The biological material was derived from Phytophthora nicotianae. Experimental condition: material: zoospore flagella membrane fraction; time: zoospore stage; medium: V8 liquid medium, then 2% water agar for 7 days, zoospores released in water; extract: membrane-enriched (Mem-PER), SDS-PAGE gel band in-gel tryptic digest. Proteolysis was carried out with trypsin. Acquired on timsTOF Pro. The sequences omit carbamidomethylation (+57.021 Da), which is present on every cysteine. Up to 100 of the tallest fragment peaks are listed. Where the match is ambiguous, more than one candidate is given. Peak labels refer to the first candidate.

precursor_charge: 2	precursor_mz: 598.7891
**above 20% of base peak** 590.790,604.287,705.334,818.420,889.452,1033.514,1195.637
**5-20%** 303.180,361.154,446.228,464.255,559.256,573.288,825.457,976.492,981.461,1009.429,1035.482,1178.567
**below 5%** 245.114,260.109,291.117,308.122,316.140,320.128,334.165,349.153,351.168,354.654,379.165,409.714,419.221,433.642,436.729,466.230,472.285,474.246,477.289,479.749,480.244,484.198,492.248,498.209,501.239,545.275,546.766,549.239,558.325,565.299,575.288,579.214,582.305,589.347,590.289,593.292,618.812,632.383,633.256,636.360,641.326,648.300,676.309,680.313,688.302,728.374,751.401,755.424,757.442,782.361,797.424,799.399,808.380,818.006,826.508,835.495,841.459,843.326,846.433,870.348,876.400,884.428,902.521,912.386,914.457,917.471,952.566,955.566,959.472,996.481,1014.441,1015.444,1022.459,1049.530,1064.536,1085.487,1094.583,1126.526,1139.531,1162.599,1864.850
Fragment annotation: y2 = 303.180; y4 = 604.287; y5 = 705.334; y6 = 818.420; y6++ = 409.714; y7 = 889.452; y8 = 976.492; y9 = 1033.514; b3 = 308.122; b4 = 379.165; b5 = 492.248; b6 = 593.292; b9 = 1022.459; y5-NH3 = 688.302; y8-NH3 = 959.472; y8-H2O++ = 479.749; b4-H2O = 361.154; b6-H2O = 575.288; b8-H2O = 876.400; a4 = 351.168; a5 = 464.255; a6 = 565.299
Peptide: YGSAITWDQR - 0.99
PTMs: none; Elemental formula: C53H77N15O17; Calculated mass: 1195.5622 Da; Error: +1.2 ppm; Share of listed intensity explained: 49%; Cleavages seen: 8 of 9; Order taken from the database: W7-D8